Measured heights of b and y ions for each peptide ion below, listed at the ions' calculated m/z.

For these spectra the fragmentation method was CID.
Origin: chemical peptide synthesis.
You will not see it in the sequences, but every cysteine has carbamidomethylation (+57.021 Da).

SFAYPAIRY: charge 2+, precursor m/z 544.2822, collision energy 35
182.0812 1 y1
235.1077 17 b2
306.1448 26 b3
310.1818 3 y5++
338.1823 7 y2
391.7134 4 y6++
427.2320 2 y7++
451.2664 4 y3
453.7452 11 b8++
469.2082 44 b4
522.3035 2 y4
566.2609 1 b5
619.3562 100 y5
750.3821 5 b7
782.4196 20 y6
853.4567 32 y7
906.4832 3 b8

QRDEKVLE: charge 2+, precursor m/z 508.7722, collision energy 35
148.0604 5 y1
261.1445 48 y2
285.1670 4 b2
329.1694 3 b5++
360.2129 7 y3
378.7036 20 b6++
400.1939 20 b3
435.2456 100 b7++
444.7429 14 y7++
488.3079 5 y4
529.2365 10 b4
617.3505 10 y5
657.3315 31 b5
732.3774 2 y6
756.3999 47 b6
869.4839 5 b7

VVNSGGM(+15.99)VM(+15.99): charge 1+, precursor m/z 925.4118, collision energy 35
412.1570 13 y3
469.1785 6 y4
514.2620 3 b6
526.2000 19 y5
613.2320 51 y6
661.2974 43 b7
727.2750 87 y7
760.3658 100 b8
826.3433 12 y8

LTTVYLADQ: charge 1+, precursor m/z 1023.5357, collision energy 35
333.1405 2 y3
415.2551 2 b4
446.2245 12 y4
578.3184 15 b5
609.2878 44 y5
691.4025 34 b6
708.3563 10 y6
762.4396 50 b7
809.4039 12 y7
877.4666 100 b8
910.4517 2 y8

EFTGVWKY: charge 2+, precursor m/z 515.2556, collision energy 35
182.0812 24 y1
277.1183 3 b2
298.1656 3 y4++
310.1761 21 y2
377.2001 9 y6++
424.7187 7 b7++
450.7343 1 y7++
496.2554 100 y3
534.2559 4 b5
595.3239 7 y4
652.3453 13 y5
720.3351 5 b6
753.3930 12 y6
848.4301 16 b7

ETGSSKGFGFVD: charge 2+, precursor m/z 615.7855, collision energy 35
231.0975 16 b2
233.1132 35 y2
288.1190 3 b3
375.1510 5 b4
380.1816 5 y3
385.1976 5 y7++
397.6876 3 b8++
426.1983 6 b9++
428.7136 3 y8++
437.2031 19 y4
472.2296 6 y9++
499.7325 29 b10++
500.7404 39 y10++
549.2667 100 b11++
551.2642 16 y11++
584.2715 37 y5
590.2780 18 b6
641.2930 13 y6
647.2995 5 b7
769.3879 15 y7
794.3679 18 b8
851.3893 8 b9
856.4199 29 y8
943.4520 6 y9
998.4578 47 b10
1000.4734 45 y10
1097.5262 3 b11
1101.5211 3 y11

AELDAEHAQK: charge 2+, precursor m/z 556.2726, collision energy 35
201.0870 36 b2
275.1714 5 y2
314.1711 9 b3
342.1772 4 y6++
346.2085 13 y3
399.6907 10 y7++
429.1980 17 b4
456.2327 100 y8++
483.2674 10 y4
500.2351 4 b5
520.7540 10 y9++
612.3100 17 y5
629.2777 3 b6
683.3471 25 y6
766.3366 9 b7
798.3741 91 y7
837.3737 13 b8
911.4581 25 y8
965.4323 17 b9

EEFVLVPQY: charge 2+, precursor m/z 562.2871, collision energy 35
182.0812 8 y1
310.1397 10 y2
406.1609 7 b3
407.1925 100 y3
505.2293 10 b4
506.2609 31 y4
618.3134 27 b5
619.3450 11 y5
717.3818 100 b6
718.4134 29 y6
814.4345 1 b7
942.4931 12 b8

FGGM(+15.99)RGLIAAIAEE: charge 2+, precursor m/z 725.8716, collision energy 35
277.1030 11 y2
348.1401 26 y3
368.1840 3 b7++
409.1540 2 b4
424.7260 3 b8++
460.2446 3 b9++
461.2242 24 y4
495.7631 24 b10++
521.7982 3 y10++
532.2613 19 y5
552.3051 41 b11++
565.2551 9 b5
587.8237 46 b12++
595.3159 41 y11++
603.2985 26 y6
622.2766 19 b6
623.8267 15 y12++
652.3450 98 b13++
716.3825 51 y7
735.3607 11 b7
829.4666 1 y8
848.4447 56 b8
886.4880 4 y9
919.4818 40 b9
990.5189 56 b10
1103.6030 100 b11
1174.6401 37 b12
1189.6245 2 y11
1246.6460 2 y12

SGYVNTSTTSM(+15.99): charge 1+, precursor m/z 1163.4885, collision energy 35
455.1806 18 y4
542.2126 7 y5
622.2831 38 b6
643.2603 39 y6
757.3033 70 y7
810.3629 15 b8
856.3717 33 y8
911.4105 44 b9
998.4425 100 b10
1019.4350 17 y9